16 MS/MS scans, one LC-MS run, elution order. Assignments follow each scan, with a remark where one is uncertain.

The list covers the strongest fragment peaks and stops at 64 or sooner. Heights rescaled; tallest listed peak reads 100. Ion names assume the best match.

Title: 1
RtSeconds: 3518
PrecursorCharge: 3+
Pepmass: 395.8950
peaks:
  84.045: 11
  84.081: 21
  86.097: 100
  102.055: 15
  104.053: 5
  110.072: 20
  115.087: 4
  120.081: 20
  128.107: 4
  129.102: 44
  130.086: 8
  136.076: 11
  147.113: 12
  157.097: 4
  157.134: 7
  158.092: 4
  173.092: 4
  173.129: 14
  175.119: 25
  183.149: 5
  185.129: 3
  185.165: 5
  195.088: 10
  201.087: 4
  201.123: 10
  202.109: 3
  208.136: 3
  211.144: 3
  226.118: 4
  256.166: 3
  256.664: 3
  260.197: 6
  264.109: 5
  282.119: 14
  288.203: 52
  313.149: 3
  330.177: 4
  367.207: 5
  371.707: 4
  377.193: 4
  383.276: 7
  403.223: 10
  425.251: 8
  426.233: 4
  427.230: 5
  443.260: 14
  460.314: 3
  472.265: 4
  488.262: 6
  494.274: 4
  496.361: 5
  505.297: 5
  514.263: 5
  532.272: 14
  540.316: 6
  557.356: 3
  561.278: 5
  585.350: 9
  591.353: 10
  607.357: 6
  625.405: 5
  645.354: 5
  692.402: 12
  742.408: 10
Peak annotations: 175.12: y1 +R, 288.20: y2 +I, 532.27: y4 +ED, 645.35: y5 +L, 742.41: y6 +P, 371.71: y6^2, 330.18: b3 +SNK, 443.26: b4 +L, 540.32: b5 +P, 158.09: y1-NH3, 514.26: y4-H2O, 313.15: b3-NH3, 425.25: b4-H2O, 426.23: b4-NH3, 183.15: internal-LP-CO, 211.14: internal-LP, 84.05: immonium E-H2O, 84.08: immonium K-NH3, 86.10: immonium L/I, 102.06: immonium E
Sequence: SNKLPLEDIR at M+1, confident, 99%
Taxon: Nematostella vectensis; Stretches of unproven order: S1-K3, E7-D8

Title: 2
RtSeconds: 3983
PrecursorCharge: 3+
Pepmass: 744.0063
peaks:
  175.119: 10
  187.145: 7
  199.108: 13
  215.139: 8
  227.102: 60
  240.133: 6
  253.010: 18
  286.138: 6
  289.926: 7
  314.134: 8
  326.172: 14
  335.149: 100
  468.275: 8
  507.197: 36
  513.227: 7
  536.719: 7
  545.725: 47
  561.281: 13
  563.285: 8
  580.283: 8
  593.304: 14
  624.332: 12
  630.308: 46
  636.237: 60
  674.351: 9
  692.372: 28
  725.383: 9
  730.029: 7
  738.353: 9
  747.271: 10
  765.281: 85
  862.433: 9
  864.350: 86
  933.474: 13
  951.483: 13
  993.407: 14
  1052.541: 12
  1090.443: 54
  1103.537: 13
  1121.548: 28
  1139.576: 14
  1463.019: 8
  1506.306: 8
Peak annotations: 175.12: y1 +R, 335.15: y2 +C[Carbamidomethyl], 507.20: y4 +GD, 636.24: y5 +E, 765.28: y6 +E, 864.35: y7 +V, 1090.44: y9 +PE, 545.73: y9^2, 286.14: b3 +IGD, 593.30: b6 +LGH, 692.37: b7 +V, 951.48: b10 +TSA, 1052.54: b11 +T, 1139.58: b12 +S, 747.27: y6-H2O, 536.72: y9-H2O^2, 862.43: b9-H2O, 933.47: b10-H2O, 1121.55: b12-H2O, 561.28: b12-H2O^2, 199.11: internal-PE-CO, 227.10: internal-PE, 314.13: internal-SPE, 326.17: internal-PEV
Sequence: IGDLGHVTSATSPEVEEGDC[Carbamidomethyl]R at M+1, confident, 99%
Taxon: Nematostella vectensis; Stretches of unproven order: I1-D3, L4-H6, T8-A10, P13-E14, G18-D19

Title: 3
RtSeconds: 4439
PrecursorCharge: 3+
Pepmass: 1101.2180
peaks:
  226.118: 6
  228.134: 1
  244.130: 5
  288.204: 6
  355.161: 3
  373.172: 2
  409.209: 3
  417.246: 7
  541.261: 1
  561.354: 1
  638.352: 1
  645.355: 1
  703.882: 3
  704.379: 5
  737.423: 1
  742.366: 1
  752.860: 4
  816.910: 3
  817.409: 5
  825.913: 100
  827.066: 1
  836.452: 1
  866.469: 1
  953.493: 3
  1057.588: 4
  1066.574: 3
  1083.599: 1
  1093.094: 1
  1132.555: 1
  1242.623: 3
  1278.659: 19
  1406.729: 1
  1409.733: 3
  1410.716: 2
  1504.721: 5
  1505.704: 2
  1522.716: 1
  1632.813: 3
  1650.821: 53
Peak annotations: -
Sequence: no reliable match

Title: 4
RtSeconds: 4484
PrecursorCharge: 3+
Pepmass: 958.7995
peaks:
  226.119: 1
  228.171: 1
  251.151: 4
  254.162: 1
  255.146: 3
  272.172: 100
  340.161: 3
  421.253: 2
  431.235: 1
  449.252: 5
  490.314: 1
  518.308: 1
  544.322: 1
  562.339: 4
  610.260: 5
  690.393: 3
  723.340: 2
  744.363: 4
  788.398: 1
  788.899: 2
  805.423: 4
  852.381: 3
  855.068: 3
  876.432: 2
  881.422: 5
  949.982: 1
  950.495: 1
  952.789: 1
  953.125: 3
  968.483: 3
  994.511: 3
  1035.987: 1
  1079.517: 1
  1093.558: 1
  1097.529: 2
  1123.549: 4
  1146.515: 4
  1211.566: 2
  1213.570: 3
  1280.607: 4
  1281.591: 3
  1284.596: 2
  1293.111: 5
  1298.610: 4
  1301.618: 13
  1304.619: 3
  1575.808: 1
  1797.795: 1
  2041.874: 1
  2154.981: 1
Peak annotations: 272.17: y2 +PR, 744.36: y6, 881.42: y7 +H, 994.51: y8 +L, 1123.55: y9 +E, 1575.81: y13, 788.40: y13^2, 1281.59: y21^2, 449.25: b4, 562.34: b5 +L, 690.39: b6 +Q, 805.42: b7 +D, 968.48: b8 +Y, 1097.53: b9 +E, 1211.57: b10 +N, 1298.61: b11 +S, 1301.62: b22^2, 254.16: y2-H2O, 255.15: y2-NH3, 431.24: b4-H2O, 544.32: b5-H2O, 1079.52: b9-H2O, 1280.61: b11-H2O, 1293.11: b22-NH3^2, 421.25: a4, 952.79: parent-NH3^3, 226.12: internal-PQ, 251.15: internal-IH, 340.16: internal-PQN, 788.90: y13^2 iso1, 953.13: parent-NH3^3 iso1
Sequence: TPIHLQDYENSPQNIELHTQQDPR at M+1, confident, 98%
Taxon: Nematostella vectensis; Stretches of unproven order: T1-I3, P12-I15, T19-D22, P23-R24

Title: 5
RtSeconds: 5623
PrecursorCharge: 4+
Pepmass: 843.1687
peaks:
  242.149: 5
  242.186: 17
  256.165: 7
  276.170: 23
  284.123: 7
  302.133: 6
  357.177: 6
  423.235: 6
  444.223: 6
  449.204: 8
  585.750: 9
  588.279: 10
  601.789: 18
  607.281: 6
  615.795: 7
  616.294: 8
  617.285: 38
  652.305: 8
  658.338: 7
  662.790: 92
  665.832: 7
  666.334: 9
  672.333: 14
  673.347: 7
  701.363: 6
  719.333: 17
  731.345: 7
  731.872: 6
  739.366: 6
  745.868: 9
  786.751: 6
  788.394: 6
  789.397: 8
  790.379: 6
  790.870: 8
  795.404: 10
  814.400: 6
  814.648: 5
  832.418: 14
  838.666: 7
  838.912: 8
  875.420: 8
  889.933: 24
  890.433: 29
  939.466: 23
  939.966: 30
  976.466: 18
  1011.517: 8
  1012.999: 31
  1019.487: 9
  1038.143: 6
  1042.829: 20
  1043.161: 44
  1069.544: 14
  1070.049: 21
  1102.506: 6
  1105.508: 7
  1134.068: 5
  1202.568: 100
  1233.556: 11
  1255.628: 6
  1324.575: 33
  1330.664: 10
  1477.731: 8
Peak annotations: 588.28: y4, 701.36: y5 +L, 788.39: y6 +S, 875.42: y7 +S, 976.47: y8 +T, 1105.51: y9 +E, 1202.57: y10 +P, 601.79: y10^2, 1330.66: y11 +K, 665.83: y11^2, 444.22: y11^3, 1477.73: y12 +F, 739.37: y12^2, 832.42: y14^2 +SV, 889.93: y15^2 +D, 939.47: y16^2 +V, 1013.00: y17^2 +F, 1069.54: y18^2 +L, 1042.83: y26^3, 814.40: y27^4 +K, 242.19: b2 +LK, 731.35: b6, 1102.51: b9 +KNE, 615.80: b10^2 +Q, 672.33: b11^2 +L, 745.87: b12^2 +F, 795.40: b13^2 +V, 1019.49: b17^2, 607.28: b10-NH3^2, 242.15: internal-QL, 276.17: internal-FK, 284.12: internal-VDS-H2O, 302.13: internal-VDS, 449.20: internal-FVDS, 616.29: b10^2 iso1, 666.33: y11^2 iso1, 789.40: y6 iso1, 814.65: y27^4 iso1, 890.43: y15^2 iso1, 939.97: y16^2 iso1, 1043.16: y26^3 iso1, 1070.05: y18^2 iso1
Sequence: LKAEC[Carbamidomethyl]EKNEQLFVDSVFKPETSSLYYSR at M+2, confident, 99%
Taxon: Nematostella vectensis; Stretches of unproven order: A3-E6, K7-E9, S15-V16, Y25-R28

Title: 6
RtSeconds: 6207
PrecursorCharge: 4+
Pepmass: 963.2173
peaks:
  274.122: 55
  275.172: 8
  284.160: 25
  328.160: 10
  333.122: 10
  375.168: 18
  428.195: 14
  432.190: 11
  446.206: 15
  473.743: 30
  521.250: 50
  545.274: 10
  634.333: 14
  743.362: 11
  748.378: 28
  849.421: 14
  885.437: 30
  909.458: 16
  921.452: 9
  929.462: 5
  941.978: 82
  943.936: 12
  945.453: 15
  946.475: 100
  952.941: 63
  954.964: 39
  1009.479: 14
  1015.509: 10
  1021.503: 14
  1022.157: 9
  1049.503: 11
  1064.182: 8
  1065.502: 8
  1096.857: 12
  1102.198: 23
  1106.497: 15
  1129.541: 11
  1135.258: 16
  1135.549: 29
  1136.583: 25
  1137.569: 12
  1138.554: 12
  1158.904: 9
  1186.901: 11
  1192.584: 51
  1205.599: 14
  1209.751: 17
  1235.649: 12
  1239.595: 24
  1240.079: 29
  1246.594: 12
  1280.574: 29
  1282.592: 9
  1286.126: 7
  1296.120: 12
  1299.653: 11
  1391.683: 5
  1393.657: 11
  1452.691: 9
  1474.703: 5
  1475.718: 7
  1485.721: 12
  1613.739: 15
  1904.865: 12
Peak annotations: 521.25: y5, 634.33: y6 +L, 748.38: y7 +N, 849.42: y8 +T, 946.48: y9 +P, 473.74: y9^2, 1106.50: y10 +C[Carbamidomethyl], 1280.57: y12 +SS, 1393.66: y13 +L, 1613.74: y15 +GY, 1904.87: y18 +PGH, 952.94: y18^2, 1009.48: y19^2 +L, 1239.60: y23^2, 1296.12: y24^2 +L, 1474.70: y27^2 +DNK, 1064.18: y29^3 +EL, 1102.20: y30^3 +N, 1158.90: y32^3 +AV, 1192.58: y33^3 +T, 274.12: b2 +LC[Carbamidomethyl], 375.17: b3 +T, 446.21: b4 +A, 545.27: b5 +V, 929.46: y9-NH3, 943.94: y18-H2O^2, 428.20: b4-H2O, 1138.55: b21-NH3^2, 333.12: internal-C[Carbamidomethyl]TA, 432.19: internal-C[Carbamidomethyl]TAV
Sequence: LC[Carbamidomethyl]TAVNELDNKLGFQQLPGHGYLSSC[Carbamidomethyl]PTNLGTGMR at M+1, tentative, 55% or LC[Carbamidomethyl]TAVN[Deamidated]ELDNKLGFQQLPGHGYLSSC[Carbamidomethyl]PTNLGTGMR, doubtful, 25% or LC[Carbamidomethyl]TAVNELDN[Deamidated]KLGFQQLPGHGYLSSC[Carbamidomethyl]PTNLGTGMR, doubtful, 5%

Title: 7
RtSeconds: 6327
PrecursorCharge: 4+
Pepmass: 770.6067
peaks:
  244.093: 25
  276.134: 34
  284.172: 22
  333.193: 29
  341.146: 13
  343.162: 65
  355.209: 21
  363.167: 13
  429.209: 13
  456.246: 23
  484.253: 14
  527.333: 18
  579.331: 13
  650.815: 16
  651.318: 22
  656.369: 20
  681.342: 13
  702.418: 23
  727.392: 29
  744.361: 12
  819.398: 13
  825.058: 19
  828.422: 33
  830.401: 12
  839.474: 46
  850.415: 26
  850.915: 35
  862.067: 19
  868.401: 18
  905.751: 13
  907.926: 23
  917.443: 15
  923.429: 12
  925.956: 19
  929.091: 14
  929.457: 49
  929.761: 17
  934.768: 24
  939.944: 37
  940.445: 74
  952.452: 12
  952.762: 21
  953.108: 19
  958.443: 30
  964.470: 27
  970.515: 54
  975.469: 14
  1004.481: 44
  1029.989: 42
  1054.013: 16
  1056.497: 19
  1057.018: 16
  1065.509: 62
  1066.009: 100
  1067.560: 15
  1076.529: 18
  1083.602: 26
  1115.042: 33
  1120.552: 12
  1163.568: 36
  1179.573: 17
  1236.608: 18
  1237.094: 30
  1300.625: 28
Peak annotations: 284.17: y2 +HK, 355.21: y3 +A, 484.25: y4 +E, 828.42: y8, 1076.53: y10 +FT, 1163.57: y11 +S, 1300.63: y12 +H, 650.82: y12^2, 850.42: y15^2 +HYV, 907.93: y16^2 +D, 964.47: y17^2 +L, 1029.99: y18^2 +M, 1065.51: y19^2 +A, 1115.04: y20^2 +V, 1179.57: y21^2 +E, 905.75: y24^3 +NEN, 934.77: y25^3 +S, 958.44: y26^3 +A, 276.13: b3 +GFA, 363.17: b4 +S, 1056.50: y19-H2O^2, 343.16: internal-NEV, 651.32: y12^2 iso1, 850.92: y15^2 iso1, 1066.01: y19^2 iso1
Sequence: GFASNENEVAMLDHYVHSFTTGSVEAHK at M+2, leaning, 80% or GFASNEN[Deamidated]EVAMLDHYVHSFTTGSVEAHK at M+1, doubtful, 10% or GFASN[Deamidated]ENEVAMLDHYVHSFTTGSVEAHK at M+1, doubtful, 10%
A deamidated peptide is hard to tell from a heavier isotope of the unmodified one.
Taxon: Nematostella vectensis

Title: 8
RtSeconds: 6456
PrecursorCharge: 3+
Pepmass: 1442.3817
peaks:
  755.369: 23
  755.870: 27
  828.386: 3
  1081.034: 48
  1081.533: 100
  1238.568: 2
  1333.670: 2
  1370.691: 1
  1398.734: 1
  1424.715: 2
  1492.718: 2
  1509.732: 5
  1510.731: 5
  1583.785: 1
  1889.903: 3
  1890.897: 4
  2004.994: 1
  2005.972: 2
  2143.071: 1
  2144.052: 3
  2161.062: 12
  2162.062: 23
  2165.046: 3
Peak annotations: -
Sequence: not identified

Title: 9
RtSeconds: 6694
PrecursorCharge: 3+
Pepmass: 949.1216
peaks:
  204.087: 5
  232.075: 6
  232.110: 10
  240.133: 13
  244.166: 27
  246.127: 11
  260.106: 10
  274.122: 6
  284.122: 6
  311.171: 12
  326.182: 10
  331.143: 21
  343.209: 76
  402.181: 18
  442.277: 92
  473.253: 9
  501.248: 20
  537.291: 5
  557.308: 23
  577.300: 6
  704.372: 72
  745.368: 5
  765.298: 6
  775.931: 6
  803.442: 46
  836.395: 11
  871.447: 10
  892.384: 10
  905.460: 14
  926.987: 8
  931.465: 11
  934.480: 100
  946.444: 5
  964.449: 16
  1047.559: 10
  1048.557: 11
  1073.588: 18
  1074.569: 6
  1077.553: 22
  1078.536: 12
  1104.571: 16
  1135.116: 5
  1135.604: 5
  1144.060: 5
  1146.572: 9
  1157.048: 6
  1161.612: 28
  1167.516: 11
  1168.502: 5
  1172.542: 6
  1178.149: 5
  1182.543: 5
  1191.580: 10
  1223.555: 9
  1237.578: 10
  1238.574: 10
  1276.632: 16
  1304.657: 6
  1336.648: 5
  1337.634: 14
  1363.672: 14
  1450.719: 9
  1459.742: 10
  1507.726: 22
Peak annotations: 343.21: y3 +PAR, 442.28: y4 +V, 557.31: y5 +D, 704.37: y6 +F, 803.44: y7 +V, 934.48: y8 +M, 1047.56: y9 +I, 1104.57: y10 +G, 1161.61: y11 +G, 1276.63: y12 +D, 1363.67: y13 +S, 1450.72: y14 +S, 1507.73: y15 +G, 331.14: b3 +GIC[Carbamidomethyl], 402.18: b4 +A, 501.25: b5 +V, 964.45: b9, 1077.55: b10 +I, 1237.58: b11 +C[Carbamidomethyl], 1336.65: b12 +V, 326.18: y3-NH3, 745.37: y15-H2O^2, 931.47: y18-H2O^2, 946.44: b9-H2O, 473.25: a5, 232.08: internal-C[Carbamidomethyl]A, 232.11: internal-C[Carbamidomethyl]V-CO, 246.13: internal-IC[Carbamidomethyl]-CO, 260.11: internal-C[Carbamidomethyl]V, 274.12: internal-IC[Carbamidomethyl], 1048.56: y9 iso1, 1238.57: b11 iso1
Sequence: GIC[Carbamidomethyl]AVGDKYIC[Carbamidomethyl]VGSSDGGIMVFDVPAR at M+2, confident, 99%
Taxon: Nematostella vectensis; Stretches of unproven order: G1-C3, G6-Y9, P25-R27

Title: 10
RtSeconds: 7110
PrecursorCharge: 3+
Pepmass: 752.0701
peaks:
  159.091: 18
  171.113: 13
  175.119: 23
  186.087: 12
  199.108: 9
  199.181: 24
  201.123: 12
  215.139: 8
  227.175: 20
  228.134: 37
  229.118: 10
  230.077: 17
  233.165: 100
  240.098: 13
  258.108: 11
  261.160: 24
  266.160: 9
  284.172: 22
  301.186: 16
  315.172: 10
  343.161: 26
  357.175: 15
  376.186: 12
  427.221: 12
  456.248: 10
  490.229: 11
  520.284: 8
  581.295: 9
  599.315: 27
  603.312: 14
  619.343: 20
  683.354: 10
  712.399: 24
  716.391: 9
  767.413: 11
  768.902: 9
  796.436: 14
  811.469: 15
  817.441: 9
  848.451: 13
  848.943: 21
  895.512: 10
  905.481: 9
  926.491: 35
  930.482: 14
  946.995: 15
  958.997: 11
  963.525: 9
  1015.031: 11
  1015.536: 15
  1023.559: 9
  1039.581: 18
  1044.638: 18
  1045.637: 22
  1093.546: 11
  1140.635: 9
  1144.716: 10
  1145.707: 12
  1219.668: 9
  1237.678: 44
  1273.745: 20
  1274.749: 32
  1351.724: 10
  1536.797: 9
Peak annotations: 284.17: y2 +HK, 599.32: y5 +SEV, 712.40: y6 +L, 811.47: y7 +V, 926.49: y8 +D, 1039.58: y9 +L, 520.28: y9^2, 1140.64: y10 +T, 1237.68: y11 +P, 619.34: y11^2, 1351.72: y12 +N, 1536.80: y14 +AN, 768.90: y14^2, 261.16: b2 +FL, 376.19: b3 +D, 490.23: b5 +GG, 603.31: b6 +L, 716.39: b7 +I, 266.16: y2-H2O, 581.30: y5-H2O, 1219.67: y11-H2O, 233.17: a2, 171.11: internal-GL, 186.09: internal-AN, 199.11: internal-PT, 199.18: internal-LI-CO, 201.12: internal-LS, 215.14: internal-TL, 227.18: internal-LI, 228.13: internal-GGL, 229.12: internal-LD, 230.08: internal-DGG, 343.16: internal-LDGG, 427.22: internal-PTLD
Sequence: FLDGGLIANNPTLDVLSEVHK at M+2, confident, 99%
Taxon: Nematostella vectensis; Stretches of unproven order: F1-L2, A8-N9, S17-V19, H20-K21

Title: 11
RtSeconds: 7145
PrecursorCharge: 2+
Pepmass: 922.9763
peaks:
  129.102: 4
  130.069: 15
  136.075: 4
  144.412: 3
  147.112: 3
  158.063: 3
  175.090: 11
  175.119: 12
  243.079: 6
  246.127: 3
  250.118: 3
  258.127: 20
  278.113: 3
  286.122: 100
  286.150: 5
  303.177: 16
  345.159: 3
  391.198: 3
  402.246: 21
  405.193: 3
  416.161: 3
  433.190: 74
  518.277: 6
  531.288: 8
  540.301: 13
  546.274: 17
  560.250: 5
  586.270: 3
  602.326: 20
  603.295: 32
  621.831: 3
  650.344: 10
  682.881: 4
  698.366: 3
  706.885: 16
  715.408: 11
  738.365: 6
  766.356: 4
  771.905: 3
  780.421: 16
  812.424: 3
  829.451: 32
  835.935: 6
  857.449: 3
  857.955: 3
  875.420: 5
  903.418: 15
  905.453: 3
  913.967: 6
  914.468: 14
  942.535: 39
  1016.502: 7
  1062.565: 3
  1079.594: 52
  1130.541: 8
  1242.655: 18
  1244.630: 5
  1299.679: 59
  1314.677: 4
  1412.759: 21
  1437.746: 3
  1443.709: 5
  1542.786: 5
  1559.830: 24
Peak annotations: 175.12: y1 +R, 303.18: y3 +GA, 402.25: y4 +V, 531.29: y5 +E, 602.33: y6 +A, 715.41: y7 +I, 829.45: y8 +N, 942.54: y9 +L, 1079.59: y10 +H, 540.30: y10^2, 1242.66: y11 +Y, 621.83: y11^2, 1299.68: y12 +G, 650.34: y12^2, 1412.76: y13 +L, 706.89: y13^2, 1559.83: y14 +F, 780.42: y14^2, 158.06: b1 +[Delta:H(2)C(2)]-M, 286.12: b2 +Q, 433.19: b3 +F, 546.27: b4 +L, 603.30: b5 +G, 766.36: b6 +Y, 903.42: b7 +H, 1016.50: b8 +L, 1130.54: b9 +N, 1443.71: b12 +IAE, 1542.79: b13 +V, 286.15: y3-NH3, 812.42: y8-NH3, 1062.57: y10-NH3, 698.37: y13-NH3^2, 416.16: b3-NH3, 586.27: b5-NH3, 130.07: a1, 258.13: a2, 405.19: a3, 518.28: a4, 738.37: a6, 875.42: a7, 913.97: parent-H2O^2, 914.47: parent-NH3^2, 136.08: immonium Y
Sequence: [Delta:H(2)C(2)]-MQFLGYHLNIAEVGAR, leaning, 80%

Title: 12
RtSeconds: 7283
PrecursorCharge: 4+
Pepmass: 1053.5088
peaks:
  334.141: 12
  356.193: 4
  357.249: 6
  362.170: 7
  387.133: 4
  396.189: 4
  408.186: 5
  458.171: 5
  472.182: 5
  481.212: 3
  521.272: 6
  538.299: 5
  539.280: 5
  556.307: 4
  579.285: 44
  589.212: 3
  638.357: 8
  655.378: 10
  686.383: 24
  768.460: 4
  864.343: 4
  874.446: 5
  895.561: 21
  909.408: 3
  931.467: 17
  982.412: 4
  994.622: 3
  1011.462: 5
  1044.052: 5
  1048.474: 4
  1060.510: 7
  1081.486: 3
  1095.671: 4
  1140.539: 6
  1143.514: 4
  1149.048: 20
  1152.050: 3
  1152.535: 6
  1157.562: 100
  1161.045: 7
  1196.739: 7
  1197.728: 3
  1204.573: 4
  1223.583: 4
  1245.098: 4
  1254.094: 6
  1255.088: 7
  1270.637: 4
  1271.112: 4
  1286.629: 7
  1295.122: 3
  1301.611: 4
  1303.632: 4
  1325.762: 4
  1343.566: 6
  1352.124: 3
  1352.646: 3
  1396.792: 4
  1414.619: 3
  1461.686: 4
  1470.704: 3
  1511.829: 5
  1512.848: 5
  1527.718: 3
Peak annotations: 686.38: y6, 874.45: y8 +GM, 931.47: y9 +G, 1060.51: y10 +E, 1157.56: y11 +P, 579.29: y11^2, 1270.64: y12 +I, 356.19: b3 +QVQ, 556.31: b5 +SL, 655.38: b6 +V, 768.46: b7 +L, 1161.05: b22^2, 1254.09: b23^2 +W, 1303.63: b24^2 +V, 1140.54: y11-NH3, 538.30: b5-H2O, 539.28: b5-NH3, 638.36: b6-NH3, 1152.05: b22-H2O^2, 1152.54: b22-NH3^2, 1245.10: b23-H2O^2, 1295.12: b24-NH3^2, 1461.69: b27-NH3^2, 334.14: internal-FDA, 362.17: internal-VFD
Sequence: QVQSLVLTDEGNQIAENGSHEAWVFDAIPEGGMPQSNIK at M+2, leaning, 75% or QVQSLVLTDEGNQIAEN[Deamidated]GSHEAWVFDAIPEGGMPQSNIK at M+1, doubtful, 10%
A deamidated peptide is hard to tell from a heavier isotope of the unmodified one.
Taxon: Nematostella vectensis

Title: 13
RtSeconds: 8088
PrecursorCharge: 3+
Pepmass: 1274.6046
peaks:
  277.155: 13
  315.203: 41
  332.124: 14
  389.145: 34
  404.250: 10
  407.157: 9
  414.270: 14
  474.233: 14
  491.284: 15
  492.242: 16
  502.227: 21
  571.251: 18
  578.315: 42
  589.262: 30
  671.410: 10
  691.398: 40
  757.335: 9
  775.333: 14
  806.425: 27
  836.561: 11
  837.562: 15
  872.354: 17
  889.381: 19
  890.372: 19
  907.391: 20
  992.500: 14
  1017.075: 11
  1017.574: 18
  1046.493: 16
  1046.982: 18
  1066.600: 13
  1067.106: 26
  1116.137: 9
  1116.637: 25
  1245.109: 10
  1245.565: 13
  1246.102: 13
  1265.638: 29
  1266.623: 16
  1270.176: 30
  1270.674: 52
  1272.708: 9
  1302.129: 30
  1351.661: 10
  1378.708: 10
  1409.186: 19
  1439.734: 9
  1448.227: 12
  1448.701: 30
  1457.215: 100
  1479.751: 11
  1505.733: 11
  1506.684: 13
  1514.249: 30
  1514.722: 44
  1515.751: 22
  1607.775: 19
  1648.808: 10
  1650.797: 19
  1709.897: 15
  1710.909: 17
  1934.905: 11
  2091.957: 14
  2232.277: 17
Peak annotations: 404.25: y4, 491.28: y5 +S, 578.32: y6 +S, 691.40: y7 +I, 806.43: y8 +D, 992.50: y9 +W, 1265.64: y11 +C[Carbamidomethyl]L, 1378.71: y12 +I, 1479.75: y13 +T, 2091.96: y19, 1046.49: y19^2, 1245.11: y23^2, 1302.13: y24^2 +N, 1351.66: y25^2 +V, 1457.22: y27^2 +PN, 1514.25: y28^2 +N, 1650.80: y30^2 +SW, 407.16: b4, 907.39: b8, 1448.23: y27-H2O^2, 1448.70: y27-NH3^2, 1505.73: y28-NH3^2, 332.12: b3-H2O, 389.15: b4-H2O, 502.23: b5-H2O, 589.26: b6-H2O, 775.33: b7-H2O, 889.38: b8-H2O, 890.37: b8-NH3
Sequence: EGYGLSWNPNVNGNLLSASDDHTIC[Carbamidomethyl]LWDISSGISK at M+2, confident, 98%
Taxon: Nematostella vectensis; Stretches of unproven order: E1-G4, S6-W7, P9-N10, G13-L16, S17-H22, C25-L26, G32-K35

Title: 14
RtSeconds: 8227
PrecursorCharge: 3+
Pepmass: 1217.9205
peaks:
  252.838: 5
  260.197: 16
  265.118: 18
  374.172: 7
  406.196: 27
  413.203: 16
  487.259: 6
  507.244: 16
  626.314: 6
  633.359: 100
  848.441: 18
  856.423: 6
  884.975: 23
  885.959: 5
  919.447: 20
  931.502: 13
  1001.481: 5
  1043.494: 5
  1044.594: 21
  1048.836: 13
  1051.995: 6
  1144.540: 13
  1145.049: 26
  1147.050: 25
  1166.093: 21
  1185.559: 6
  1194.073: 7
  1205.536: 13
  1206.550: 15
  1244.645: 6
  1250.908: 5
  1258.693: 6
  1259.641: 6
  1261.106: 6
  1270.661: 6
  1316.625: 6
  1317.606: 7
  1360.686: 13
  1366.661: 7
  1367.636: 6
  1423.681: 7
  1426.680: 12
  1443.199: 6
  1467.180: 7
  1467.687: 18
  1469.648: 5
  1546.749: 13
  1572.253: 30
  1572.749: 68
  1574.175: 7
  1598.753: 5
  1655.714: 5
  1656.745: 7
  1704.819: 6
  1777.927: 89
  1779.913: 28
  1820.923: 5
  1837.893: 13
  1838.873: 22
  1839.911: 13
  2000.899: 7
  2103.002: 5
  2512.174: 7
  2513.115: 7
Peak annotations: 260.20: y2 +LK, 633.36: y5 +PFE, 1546.75: y14, 1837.89: y17 +PGH, 1144.54: y20^2 +WTY, 1194.07: y21^2 +V, 1316.63: y23^2 +NM, 1423.68: y25^2 +DV, 1467.18: y26^2 +S, 1572.25: y28^2 +PL, 406.20: b3 +LEY, 507.24: b4 +T, 919.45: b8, 1185.56: y21-NH3^2, 1043.49: b18-H2O^2, 374.17: internal-PFE, 413.20: internal-PLSD, 626.31: internal-PLSDVN, 1145.05: y20^2 iso1, 1467.69: y26^2 iso1, 1572.75: y28^2 iso1
Sequence: LEYTPLSDVNMVWTYPGHGPQTMGNLDPFELK at M+2, fairly confident, 90%
Taxon: Nematostella vectensis; Stretches of unproven order: L1-Y3, P5-L6, N10-M11, W13-Y15, P16-H18, G19-D27, P28-E30, L31-K32

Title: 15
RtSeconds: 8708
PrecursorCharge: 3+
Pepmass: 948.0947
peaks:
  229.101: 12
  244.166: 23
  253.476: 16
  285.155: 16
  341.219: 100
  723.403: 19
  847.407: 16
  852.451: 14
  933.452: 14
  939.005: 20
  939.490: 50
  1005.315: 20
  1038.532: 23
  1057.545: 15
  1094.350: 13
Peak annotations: 244.17: y2 +PK, 341.22: y3 +P, 723.40: y7, 852.45: y8 +E, 1038.53: y9 +W
Sequence: DTIFTNTAMTSDGDFWWEGLPDPPK at M+1, tentative, 55%

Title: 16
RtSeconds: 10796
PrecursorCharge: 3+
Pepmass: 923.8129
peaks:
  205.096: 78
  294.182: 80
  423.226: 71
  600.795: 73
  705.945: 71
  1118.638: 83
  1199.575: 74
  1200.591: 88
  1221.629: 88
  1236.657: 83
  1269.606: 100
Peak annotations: 294.18: y2 +FK, 423.23: y3 +E, 1269.61: y11, 1200.59: b13, 600.80: b13^2
Sequence: TISAHFSALASGGVVVANGYDNVIEFK at M+3, tentative, 60%

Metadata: Organism: Nematostella vectensis. Enzyme: trypsin. Mass spectrometer Q Exactive, fragmentation HCD.